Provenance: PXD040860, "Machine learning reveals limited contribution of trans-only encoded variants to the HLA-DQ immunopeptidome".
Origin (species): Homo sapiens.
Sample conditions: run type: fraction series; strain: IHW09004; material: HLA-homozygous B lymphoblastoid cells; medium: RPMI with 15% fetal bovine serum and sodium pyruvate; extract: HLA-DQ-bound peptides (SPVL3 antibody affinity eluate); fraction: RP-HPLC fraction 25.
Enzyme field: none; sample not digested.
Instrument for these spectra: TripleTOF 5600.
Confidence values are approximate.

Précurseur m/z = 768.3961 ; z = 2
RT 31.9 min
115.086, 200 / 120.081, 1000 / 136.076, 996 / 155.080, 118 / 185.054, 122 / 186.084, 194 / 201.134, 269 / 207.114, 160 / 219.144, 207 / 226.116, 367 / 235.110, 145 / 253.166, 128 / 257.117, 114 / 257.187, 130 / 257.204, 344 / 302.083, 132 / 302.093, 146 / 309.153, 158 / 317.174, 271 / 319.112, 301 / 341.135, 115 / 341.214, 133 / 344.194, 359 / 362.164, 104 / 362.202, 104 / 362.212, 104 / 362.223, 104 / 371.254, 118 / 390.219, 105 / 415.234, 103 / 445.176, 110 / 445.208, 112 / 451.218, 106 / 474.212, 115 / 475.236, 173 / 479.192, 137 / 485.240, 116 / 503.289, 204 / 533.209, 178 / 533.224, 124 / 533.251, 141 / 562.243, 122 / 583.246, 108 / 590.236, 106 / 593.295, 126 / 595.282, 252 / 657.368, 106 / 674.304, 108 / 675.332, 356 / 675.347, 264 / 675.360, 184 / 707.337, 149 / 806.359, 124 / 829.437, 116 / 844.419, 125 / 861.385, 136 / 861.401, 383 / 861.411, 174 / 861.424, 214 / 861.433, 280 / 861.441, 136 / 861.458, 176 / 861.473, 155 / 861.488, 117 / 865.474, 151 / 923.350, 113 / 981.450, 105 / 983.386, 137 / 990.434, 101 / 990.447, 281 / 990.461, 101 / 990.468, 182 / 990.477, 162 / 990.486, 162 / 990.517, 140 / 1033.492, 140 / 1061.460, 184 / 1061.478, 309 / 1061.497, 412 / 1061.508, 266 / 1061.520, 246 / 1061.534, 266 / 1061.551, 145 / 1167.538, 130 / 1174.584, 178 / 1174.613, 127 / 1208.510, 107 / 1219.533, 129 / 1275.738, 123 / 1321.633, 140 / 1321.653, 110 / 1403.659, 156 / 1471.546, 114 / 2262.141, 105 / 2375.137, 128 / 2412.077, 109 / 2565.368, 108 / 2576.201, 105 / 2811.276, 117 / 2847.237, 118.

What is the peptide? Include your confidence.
{"LTFLAEWGDRSQL": "99%"}

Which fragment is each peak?
F immonium	120.08
b3-H2O+	344.19
int. TFL	362.20
b3+	362.21
y4+	503.29
b10++	595.28
b6-H2O+	657.37
y6+	675.35
b6+	675.36
y7-NH3+	844.42
y7+	861.42
b7+	861.46
y8+	990.46
b9+	1033.49
y9+	1061.50
y10+	1174.58
y11+	1321.65

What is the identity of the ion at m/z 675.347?
The peak at m/z 675.347 is the ion y6+, which here means the last 6 residues (GDRSQL), charge 1+.

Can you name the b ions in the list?
b3, b6, b7, b9 and b10.

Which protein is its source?
Putative divalent cation/proton antiporter TMEM165 (TMEM165, Q9HC07), residues 243 to 255.

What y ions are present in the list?
y4, y6, y7, y8, y9, y10 and y11.